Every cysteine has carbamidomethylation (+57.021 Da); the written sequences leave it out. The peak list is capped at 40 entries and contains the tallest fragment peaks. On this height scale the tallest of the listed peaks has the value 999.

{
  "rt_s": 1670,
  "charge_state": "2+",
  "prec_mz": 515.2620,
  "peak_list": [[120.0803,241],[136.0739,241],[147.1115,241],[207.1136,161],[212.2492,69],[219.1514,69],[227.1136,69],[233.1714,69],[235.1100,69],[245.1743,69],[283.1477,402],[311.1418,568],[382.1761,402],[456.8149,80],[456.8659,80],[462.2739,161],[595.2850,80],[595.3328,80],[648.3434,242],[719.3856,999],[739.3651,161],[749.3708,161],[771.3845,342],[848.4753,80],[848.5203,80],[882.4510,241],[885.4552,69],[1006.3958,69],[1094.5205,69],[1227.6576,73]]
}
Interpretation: FYAWAFPK (prob. 0.98)
Chemical formula: C55H68N10O10; Calculated mass: 1028.5120 Da; Mass error: -2.5 ppm; Cleavages seen: 5 of 7; Observed mass: 1028.509 Da; Order taken from the database: A5-P7
Peak annotations: 719.39 (y6), 311.14 (b2), 283.15 (a2), 382.18 (b3), 648.34 (y5), 120.08 (immonium F), 136.07 (immonium Y), 147.11 (y1), 882.45 (y7), 207.11 (int YA-CO), 462.27 (y4), 235.11 (int YA)

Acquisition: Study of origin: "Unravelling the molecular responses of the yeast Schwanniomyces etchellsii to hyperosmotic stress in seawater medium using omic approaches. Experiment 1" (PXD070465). Experimental condition: organism: Schwanniomyces etchellsii; strain: CECT 11406; material: yeast cells. Protease: trypsin. MS used: TripleTOF 6600+.